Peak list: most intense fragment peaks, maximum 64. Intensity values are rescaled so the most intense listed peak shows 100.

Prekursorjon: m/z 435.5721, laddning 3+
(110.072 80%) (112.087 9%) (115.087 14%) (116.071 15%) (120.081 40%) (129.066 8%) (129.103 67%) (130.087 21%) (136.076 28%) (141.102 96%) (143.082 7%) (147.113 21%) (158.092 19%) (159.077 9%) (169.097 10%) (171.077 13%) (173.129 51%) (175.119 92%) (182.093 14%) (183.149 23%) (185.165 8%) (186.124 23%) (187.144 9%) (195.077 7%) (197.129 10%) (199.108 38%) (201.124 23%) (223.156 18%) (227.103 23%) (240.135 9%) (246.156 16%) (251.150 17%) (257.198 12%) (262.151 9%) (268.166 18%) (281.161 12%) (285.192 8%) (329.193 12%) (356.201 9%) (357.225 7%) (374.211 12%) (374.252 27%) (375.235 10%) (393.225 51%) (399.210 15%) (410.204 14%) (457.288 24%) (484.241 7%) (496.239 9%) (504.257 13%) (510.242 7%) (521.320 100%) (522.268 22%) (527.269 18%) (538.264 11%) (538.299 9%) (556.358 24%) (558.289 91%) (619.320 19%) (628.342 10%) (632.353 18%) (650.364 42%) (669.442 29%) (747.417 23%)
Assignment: K[+57.0215]VSADPEFARK 0.80; alternatively [+57.0215]-KVSADPEFARK 0.10
Source protein: Carbonyl reductase [NADPH] 2 (Cbr2, P08074)
Location: 189-199
Protein's organism: Mus musculus
Observed mass: 1303.694 Da
Fragment matches under the best match:
immonium R-NH3: 112.087
immonium F: 120.081
y1-H2O: 129.103
y1-NH3: 130.087
y1: 147.113
a2: 257.198
b2-NH3: 268.166
b2: 285.192
y3-NH3: 357.225
y6^2: 374.211
y3: 374.252
int(EFAR): 504.257
y4: 521.320
b5: 558.289
y5-H2O: 632.353
y5: 650.364
y6: 747.417

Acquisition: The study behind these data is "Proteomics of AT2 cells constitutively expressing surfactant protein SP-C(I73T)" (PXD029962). Organism: Mus musculus. The sample: strain: C57BL/6J; material: isolated lung alveolar type 2 cells; genotype: Sftpc I73T knock-in with Emc3 deletion in AT2 cells (I73T/CreERT;Emc3 flox/flox). Protein cleavage by trypsin. Note that the data were acquired on Q Exactive HF with HCD fragmentation.